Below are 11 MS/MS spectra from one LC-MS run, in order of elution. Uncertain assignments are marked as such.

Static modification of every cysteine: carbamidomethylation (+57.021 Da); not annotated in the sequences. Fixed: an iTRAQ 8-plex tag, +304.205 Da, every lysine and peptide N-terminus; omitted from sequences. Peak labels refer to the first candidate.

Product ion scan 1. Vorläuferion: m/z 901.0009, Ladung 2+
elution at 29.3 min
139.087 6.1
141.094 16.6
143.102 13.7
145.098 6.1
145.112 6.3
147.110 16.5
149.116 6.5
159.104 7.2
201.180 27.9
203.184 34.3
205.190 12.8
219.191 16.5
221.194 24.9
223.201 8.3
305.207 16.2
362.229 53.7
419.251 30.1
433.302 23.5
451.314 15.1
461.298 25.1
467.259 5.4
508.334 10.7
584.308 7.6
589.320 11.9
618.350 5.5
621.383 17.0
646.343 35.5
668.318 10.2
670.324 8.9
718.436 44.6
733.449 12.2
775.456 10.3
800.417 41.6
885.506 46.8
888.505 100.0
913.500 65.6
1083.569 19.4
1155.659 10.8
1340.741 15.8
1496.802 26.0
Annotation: {"b_1": 362.229, "b_2": 419.251, "y_1-H2O": 433.302, "y_1": 451.314, "y_2": 508.334, "b_4": 589.320, "a_5": 618.350, "y_3": 621.383, "b_5": 646.343, "y_4": 718.436, "y_5": 775.456, "b_7": 800.417, "a_8": 885.506, "y_6": 888.505, "b_8": 913.500, "b_10": 1083.569, "y_9": 1155.659}
Top hit: GGP(ox)GGPGLP(ox)GPP(ox)GK (0.75)

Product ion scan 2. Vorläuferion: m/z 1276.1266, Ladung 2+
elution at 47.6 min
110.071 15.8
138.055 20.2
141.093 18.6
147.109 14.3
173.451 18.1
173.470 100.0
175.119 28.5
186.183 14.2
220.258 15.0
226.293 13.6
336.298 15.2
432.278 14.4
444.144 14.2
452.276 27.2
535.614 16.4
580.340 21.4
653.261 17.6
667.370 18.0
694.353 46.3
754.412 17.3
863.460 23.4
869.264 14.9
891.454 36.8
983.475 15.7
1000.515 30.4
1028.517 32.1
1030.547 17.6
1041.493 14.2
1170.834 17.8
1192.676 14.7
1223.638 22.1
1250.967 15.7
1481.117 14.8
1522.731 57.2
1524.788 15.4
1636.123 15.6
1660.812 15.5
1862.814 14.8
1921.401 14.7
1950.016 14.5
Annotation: {"Imm-H": 110.071, "y_1": 175.119, "b_1": 452.276, "b_2": 580.340, "b_3": 667.370, "y_5": 694.353, "b_4": 754.412, "a_5": 863.460, "b_5": 891.454, "b_6": 1028.517, "y_18-NH3(2+)": 1041.493, "y_10": 1223.638, "y_13": 1522.731}
Top hit: FQSSHHPSDITSLDQYVER selected as M+1 (0.99)
Chemical formula: C104[13C]7H168N31[15N]O37

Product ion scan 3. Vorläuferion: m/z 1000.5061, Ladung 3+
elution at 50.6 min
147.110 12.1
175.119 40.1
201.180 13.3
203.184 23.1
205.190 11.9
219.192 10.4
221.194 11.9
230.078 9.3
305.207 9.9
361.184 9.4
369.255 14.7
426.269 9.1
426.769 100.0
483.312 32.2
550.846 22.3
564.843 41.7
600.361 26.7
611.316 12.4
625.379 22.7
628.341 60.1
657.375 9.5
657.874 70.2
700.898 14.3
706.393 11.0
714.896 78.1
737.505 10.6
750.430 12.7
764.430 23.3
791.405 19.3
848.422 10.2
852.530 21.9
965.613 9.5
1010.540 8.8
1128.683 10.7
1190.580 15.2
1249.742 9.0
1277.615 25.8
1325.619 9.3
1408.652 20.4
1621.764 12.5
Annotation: {"y_1": 175.119, "int. N(deam)N": 230.078, "y_3": 361.184, "b_1(2+)": 369.255, "b_2(2+)": 426.769, "b_3(2+)": 483.312, "b_4(2+)": 564.843, "b_5(2+)": 600.361, "y_6-NH3": 611.316, "y_6": 628.341, "b_6(2+)": 657.874, "b_7-NH3(2+)": 706.393, "b_7(2+)": 714.896, "b_1": 737.505, "b_8(2+)": 764.430, "y_7": 791.405, "b_2": 852.530, "b_3": 965.613, "b_4": 1128.683, "y_13": 1325.619}
Top hit: KDLYAN(deam)NVM(ox)SGGTTMYPGIADR (0.85); else KDLYAN(deam)NVMSGGTTM(ox)YPGIADR (0.10)
Chemical formula: C115[13C]14H207N33[15N]2O42S2

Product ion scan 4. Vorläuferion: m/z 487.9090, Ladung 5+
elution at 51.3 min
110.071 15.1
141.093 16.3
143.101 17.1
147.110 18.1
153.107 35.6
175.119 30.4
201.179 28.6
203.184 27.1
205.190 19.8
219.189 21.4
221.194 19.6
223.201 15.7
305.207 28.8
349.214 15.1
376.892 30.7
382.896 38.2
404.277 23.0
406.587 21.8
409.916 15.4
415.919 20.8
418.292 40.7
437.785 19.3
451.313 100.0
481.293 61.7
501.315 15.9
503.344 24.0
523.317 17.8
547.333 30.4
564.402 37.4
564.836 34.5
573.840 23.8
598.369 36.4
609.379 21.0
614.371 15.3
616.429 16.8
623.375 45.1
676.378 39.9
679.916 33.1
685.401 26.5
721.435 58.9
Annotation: {"Imm-H": 110.071, "cleaved tag": 305.207, "b_4(3+)": 349.214, "b_5(3+)": 382.896, "b_6(3+)": 415.919, "b_2(2+)": 437.785, "y_1": 451.313, "b_4(2+)": 523.317, "y_2": 564.402, "b_5-H2O(2+)": 564.836, "b_5(2+)": 573.840, "precursor(4+)": 609.379, "b_6-H2O(2+)": 614.371, "b_6(2+)": 623.375, "b_7(2+)": 679.916, "b_8-H2O(2+)": 721.435}
Top hit: KHGNTVLTALGGILK selected as M+1 (0.99)
Chemical formula: C89[13C]21H192N29[15N]3O28

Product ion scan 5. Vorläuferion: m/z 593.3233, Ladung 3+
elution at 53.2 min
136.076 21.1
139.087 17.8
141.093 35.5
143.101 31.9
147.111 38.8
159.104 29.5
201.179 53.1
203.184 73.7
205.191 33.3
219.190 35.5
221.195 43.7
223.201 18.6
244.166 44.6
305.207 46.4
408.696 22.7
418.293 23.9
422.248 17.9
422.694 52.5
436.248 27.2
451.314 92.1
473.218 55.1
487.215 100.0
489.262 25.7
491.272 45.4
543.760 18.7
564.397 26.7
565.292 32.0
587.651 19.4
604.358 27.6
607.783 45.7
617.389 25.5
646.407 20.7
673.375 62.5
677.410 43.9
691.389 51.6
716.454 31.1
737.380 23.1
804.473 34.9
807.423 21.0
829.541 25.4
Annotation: no ion series assigned
Top hit: no confident match

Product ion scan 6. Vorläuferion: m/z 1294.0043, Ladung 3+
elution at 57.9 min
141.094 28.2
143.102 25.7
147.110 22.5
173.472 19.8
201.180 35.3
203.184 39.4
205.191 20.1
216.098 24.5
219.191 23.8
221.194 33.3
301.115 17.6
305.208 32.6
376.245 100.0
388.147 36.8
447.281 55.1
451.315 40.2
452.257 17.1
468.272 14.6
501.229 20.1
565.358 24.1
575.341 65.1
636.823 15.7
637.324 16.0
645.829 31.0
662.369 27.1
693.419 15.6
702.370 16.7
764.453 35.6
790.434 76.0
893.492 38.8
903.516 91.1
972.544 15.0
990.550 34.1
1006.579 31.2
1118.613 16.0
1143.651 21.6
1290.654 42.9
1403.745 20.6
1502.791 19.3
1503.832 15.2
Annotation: {"int. QS": 216.098, "int. QGD": 301.115, "b_1": 376.245, "int. SQGD": 388.147, "b_2": 447.281, "y_1": 451.315, "y_2": 565.358, "b_3": 575.341, "b_4": 662.369, "y_3": 693.419, "y_4": 764.453, "b_5": 790.434, "y_5": 893.492, "b_6": 903.516, "b_7-H2O": 972.544, "b_7": 990.550, "y_6": 1006.579, "b_8": 1118.613, "y_7": 1143.651, "b_10": 1290.654, "b_11": 1403.745, "b_12": 1502.791}
Top hit: AAQSQLSQGDLVVAIDGVNTDTM(ox)THLEAQNK selected as M+1 (0.95)
Chemical formula: C149[13C]14H272N46[15N]2O58S

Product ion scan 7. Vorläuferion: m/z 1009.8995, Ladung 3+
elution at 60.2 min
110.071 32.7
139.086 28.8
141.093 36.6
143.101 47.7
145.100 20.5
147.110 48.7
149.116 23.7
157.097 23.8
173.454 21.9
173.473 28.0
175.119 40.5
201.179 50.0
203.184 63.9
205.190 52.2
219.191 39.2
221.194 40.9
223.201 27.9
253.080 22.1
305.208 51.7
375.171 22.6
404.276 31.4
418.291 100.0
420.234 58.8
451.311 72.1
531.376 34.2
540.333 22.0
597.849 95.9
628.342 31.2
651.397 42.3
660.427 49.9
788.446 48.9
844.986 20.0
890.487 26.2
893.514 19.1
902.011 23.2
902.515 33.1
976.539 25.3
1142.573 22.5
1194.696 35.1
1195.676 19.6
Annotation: {"cleaved tag": 305.208, "b_1": 418.291, "y_1": 451.311, "b_4(2+)": 540.333, "b_5(2+)": 597.849, "y_3": 651.397, "b_9(2+)": 788.446, "b_10(2+)": 844.986, "y_5": 893.514, "b_11(2+)": 902.011, "b_11(2+) 13C": 902.515, "b_5": 1194.696}
Top hit: LNKDDPIGNINLAM(ox)EIAEK selected as M+1 (0.85)
Chemical formula: C111[13C]21H224N33[15N]3O41S

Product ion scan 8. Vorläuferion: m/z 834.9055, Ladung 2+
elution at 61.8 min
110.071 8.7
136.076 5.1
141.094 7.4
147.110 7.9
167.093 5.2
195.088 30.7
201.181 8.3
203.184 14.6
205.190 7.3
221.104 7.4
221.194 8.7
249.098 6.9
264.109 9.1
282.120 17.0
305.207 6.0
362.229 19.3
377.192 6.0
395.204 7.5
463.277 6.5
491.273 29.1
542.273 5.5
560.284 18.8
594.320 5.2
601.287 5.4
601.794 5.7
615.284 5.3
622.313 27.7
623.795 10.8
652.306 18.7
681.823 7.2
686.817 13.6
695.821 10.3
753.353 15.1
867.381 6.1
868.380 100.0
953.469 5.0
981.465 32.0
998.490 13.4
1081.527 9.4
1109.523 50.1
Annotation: {"Imm-H": 110.071, "int. HG-CO": 167.093, "int. HG": 195.088, "int. HGS-H2O": 264.109, "int. HGS": 282.120, "b_1": 362.229, "int. HGSL": 395.204, "a_2": 463.277, "b_2": 491.273, "y_5-H2O": 542.273, "y_5": 560.284, "a_3": 594.320, "b_8-NH3(2+)": 615.284, "b_3": 622.313, "b_8(2+)": 623.795, "b_9(2+)": 652.306, "b_10-H2O(2+)": 686.817, "b_10(2+)": 695.821, "b_4": 753.353, "b_5": 868.380, "a_6": 953.469, "b_6": 981.465, "a_7": 1081.527, "b_7": 1109.523}
Top hit: GEMMDLQHGSLF (0.99)
Chemical formula: C65[13C]7H113N18[15N]O22S2

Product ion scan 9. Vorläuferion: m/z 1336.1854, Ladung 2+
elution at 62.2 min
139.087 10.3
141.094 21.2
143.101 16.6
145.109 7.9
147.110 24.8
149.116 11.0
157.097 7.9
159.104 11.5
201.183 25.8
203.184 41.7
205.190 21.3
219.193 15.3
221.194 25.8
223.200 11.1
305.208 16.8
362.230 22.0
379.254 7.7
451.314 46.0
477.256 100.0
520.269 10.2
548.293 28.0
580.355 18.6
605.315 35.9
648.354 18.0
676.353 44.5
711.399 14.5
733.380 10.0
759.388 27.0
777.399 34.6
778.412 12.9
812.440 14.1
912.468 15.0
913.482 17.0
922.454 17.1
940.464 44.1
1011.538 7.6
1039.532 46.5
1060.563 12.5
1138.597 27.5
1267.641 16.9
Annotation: {"int. GV": 157.097, "cleaved tag": 305.208, "b_1": 362.230, "y_1": 451.314, "b_2": 477.256, "b_3": 548.293, "y_2": 580.355, "b_4": 605.315, "a_5": 648.354, "b_5": 676.353, "y_3": 711.399, "b_6-H2O": 759.388, "b_6": 777.399, "y_4": 812.440, "a_7": 912.468, "y_5": 913.482, "b_7-H2O": 922.454, "b_7": 940.464, "a_8": 1011.538, "b_8": 1039.532, "y_6": 1060.563, "b_9": 1138.597, "b_10": 1267.641}
Top hit: GDAGATYVVESTGVFTTMEK (0.99)
Chemical formula: C103[13C]14H187N27[15N]2O39S

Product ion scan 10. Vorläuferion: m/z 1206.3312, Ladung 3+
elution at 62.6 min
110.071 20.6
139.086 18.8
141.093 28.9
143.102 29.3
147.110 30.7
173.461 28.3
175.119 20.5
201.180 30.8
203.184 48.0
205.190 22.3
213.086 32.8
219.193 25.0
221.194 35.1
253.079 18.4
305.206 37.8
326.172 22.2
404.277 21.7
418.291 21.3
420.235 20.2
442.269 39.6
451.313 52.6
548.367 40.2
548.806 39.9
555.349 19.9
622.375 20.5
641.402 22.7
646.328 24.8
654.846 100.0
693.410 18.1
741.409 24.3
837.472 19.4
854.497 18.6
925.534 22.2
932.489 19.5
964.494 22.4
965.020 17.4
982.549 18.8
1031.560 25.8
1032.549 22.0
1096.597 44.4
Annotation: {"Imm-H": 110.071, "int. PD": 213.086, "b_1": 442.269, "y_1": 451.313, "b_8(2+)": 548.806, "b_2": 555.349, "y_3": 622.375, "b_10-NH3(2+)": 646.328, "b_10(2+)": 654.846, "y_4": 693.410, "b_4": 741.409, "b_5": 854.497, "b_6": 925.534, "b_7": 982.549, "y_8": 1031.560, "b_8": 1096.597}
Top hit: HIADLAGNPDLVLPVPAFNVINGGSHAGNK selected as M+1 (0.70); else HIADLAGNPDLVLPVPAFNVIN(deam)GGSHAGNK (0.15)

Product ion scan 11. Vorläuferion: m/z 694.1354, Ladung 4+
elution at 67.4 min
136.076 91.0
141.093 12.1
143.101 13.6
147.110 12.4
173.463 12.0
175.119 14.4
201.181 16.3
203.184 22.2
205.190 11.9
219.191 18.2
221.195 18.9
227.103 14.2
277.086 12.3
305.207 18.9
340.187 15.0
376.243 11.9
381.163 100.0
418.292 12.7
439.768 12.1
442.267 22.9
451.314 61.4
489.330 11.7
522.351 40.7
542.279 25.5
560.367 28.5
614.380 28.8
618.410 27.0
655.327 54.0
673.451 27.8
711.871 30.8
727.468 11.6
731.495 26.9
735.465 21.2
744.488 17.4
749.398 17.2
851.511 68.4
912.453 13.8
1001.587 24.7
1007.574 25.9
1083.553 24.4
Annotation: {"Imm-Y": 136.076, "int. PEL": 340.187, "b_1": 442.267, "y_1": 451.314, "b_6(2+)": 542.279, "y_2": 614.380, "b_8(2+)": 655.327, "b_9(2+)": 711.871, "y_3": 727.468, "b_6": 1083.553}
Top hit: HPYFYAPELLYYAIIYK selected as M+1 (0.90)
Chemical formula: C125[13C]14H198N26[15N]2O31

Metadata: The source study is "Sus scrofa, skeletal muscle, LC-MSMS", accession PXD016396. Biological source: Sus scrofa domesticus. Weaned piglets were fed a control diet (1.31% lysine), a lysine-deficient diet (0.83%), or a lysine-deficient diet followed by rescue with the control level, to test whether satellite cells and the mTORC1 pathway mediate lysine-driven muscle growth. Longissimus dorsi muscle from day 28 was analysed by 8-plex iTRAQ proteomics, with the three diet groups multiplexed in each run. Sample details: run type: fraction series; strain: Duroc x Landrace x Large White crossbred; material: longissimus dorsi skeletal muscle; multiplexed diets: control (1.31% lysine), lysine deficiency (0.83% lysine), lysine rescue, pooled reference; fraction: 14. Protease used: trypsin. The instrument in this experiment was Orbitrap Fusion; ions were fragmented by HCD.